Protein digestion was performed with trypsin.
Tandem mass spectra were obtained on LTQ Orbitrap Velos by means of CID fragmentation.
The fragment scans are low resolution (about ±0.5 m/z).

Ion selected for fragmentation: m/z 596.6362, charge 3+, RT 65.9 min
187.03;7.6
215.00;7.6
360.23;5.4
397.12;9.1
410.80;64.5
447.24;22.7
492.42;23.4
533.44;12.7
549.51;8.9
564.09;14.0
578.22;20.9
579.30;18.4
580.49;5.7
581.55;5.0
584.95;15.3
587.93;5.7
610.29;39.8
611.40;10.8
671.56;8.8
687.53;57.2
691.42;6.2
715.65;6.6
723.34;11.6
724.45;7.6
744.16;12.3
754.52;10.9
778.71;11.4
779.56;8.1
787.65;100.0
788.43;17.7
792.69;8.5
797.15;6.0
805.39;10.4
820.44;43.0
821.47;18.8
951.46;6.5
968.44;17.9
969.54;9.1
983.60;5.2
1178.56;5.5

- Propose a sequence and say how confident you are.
  DVSLYLNYPLYSNAR
Reliability: 0.99
Other possibilities: none close

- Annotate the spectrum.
  187.03: a2 | 215.00: b2 | 360.23: y3 | 397.12: b4-18 | 410.80: y7^2 | 447.24: y4 | 492.42: y8^2 | 533.44: b9^2 | 549.51: y9^2 | 578.22: b5 | 610.29: y5 | 611.40: y5+i | 671.56: b11^2 | 687.53: y11^2 | 691.42: b6 | 723.34: y6 | 744.16: y12^2 | 787.65: y13^2 | 805.39: b7 | 820.44: y7 | 821.47: y7+i | 951.46: b8-17 | 968.44: b8 | 969.54: b8+i | 983.60: y8 | 1178.56: b10

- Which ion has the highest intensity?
  The m/z 787.65 peak is y13^2, meaning the last 13 residues (SLYLNYPLYSNAR), charge 2+.

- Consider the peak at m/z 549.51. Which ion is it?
  The peak at m/z 549.51 comes from y9^2, that is, the last 9 residues (NYPLYSNAR), charge 2+.